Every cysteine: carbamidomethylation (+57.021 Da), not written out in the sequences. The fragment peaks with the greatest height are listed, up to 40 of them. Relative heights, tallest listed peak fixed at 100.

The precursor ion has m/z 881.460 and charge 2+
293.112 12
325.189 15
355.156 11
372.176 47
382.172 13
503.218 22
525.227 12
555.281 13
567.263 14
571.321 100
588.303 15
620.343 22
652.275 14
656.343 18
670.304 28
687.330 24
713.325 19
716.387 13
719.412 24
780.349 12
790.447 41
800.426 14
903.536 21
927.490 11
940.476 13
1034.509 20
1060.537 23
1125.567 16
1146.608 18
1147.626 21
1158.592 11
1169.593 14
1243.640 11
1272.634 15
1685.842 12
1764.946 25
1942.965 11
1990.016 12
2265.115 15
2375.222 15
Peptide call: LEEMINELAVAMTAVK (fairly confident, 90%)
Modified residues: none
Calculated mass: 1760.9052 Da
Explained intensity: 27%
Backbone bonds with an ion: 7 of 15
Source protein: Transmembrane emp24 domain-containing protein 2 (TMED2, Q15363)
Precursor neutral mass: 1760.905 Da
Annotated peaks: 620.343 (y6), 719.412 (y7), 790.447 (y8), 903.536 (y9), 1146.608 (y11), 372.176 (b3), 503.218 (b4), 713.325 (b6-17)

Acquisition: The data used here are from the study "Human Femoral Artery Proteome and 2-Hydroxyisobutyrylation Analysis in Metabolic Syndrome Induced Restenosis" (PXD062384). The sample analysed here came from Homo sapiens. Enzyme: trypsin. Which instrument? timsTOF Pro. Note that fragments of known charge are reported as if singly charged.